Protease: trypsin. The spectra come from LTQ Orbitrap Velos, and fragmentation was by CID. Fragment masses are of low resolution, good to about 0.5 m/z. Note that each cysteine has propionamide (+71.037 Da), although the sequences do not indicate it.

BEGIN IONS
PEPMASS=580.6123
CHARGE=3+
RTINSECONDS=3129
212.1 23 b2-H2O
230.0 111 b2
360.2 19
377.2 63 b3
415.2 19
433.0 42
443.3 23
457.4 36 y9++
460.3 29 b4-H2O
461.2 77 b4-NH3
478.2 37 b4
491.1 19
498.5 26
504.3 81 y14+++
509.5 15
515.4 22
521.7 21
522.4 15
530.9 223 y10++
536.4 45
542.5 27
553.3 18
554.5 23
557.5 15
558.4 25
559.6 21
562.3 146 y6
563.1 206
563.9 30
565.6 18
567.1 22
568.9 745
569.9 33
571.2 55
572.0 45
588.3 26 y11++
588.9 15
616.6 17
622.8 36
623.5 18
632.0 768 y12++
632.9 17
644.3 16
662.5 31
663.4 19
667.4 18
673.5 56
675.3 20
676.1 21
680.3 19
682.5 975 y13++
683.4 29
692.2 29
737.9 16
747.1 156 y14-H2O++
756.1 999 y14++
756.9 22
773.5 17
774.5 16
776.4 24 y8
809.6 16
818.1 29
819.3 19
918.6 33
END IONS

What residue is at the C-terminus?
Residue: lysine (K).

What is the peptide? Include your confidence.
- DNFTSDFHTIATGVSK: 99%